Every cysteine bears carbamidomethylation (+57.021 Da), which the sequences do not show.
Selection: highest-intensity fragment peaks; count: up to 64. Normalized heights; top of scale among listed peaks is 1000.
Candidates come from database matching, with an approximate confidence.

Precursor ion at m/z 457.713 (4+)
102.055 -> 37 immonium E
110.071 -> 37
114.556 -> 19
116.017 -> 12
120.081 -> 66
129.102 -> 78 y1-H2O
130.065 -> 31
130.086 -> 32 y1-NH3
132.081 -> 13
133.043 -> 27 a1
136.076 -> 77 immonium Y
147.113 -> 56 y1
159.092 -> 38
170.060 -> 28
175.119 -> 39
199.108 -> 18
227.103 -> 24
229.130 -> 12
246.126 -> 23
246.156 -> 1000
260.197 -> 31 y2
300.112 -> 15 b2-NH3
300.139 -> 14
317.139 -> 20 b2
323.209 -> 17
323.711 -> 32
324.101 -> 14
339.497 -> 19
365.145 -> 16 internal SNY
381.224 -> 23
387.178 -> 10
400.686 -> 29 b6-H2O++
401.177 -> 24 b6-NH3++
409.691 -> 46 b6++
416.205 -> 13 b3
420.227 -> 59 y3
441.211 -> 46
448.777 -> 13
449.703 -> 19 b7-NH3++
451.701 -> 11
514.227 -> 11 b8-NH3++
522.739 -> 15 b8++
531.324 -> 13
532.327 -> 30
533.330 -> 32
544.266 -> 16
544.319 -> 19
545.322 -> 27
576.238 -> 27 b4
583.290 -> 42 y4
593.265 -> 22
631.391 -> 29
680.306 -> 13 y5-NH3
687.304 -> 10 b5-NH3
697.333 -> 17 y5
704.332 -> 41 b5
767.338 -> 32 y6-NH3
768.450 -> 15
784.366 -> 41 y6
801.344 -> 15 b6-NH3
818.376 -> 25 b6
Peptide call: CRVCKNPESNYCLK
Posterior probability: 99%
Other candidates: none found
Mods: only the fixed ones
Backbone bonds with an ion: 11 of 13
Source protein: All-trans-retinol dehydrogenase [NAD(+)] ADH1B (ADH1B, P00325)
Position in protein: 101-114

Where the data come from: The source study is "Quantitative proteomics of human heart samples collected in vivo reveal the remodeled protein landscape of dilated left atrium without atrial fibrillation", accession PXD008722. The sample was obtained from Homo sapiens. The sample: material: right atrium biopsy; clinical group: mitral valve regurgitation; fraction: 5. Peptides were generated by digestion with trypsin. Fragment spectra were generated by HCD and measured on Q Exactive.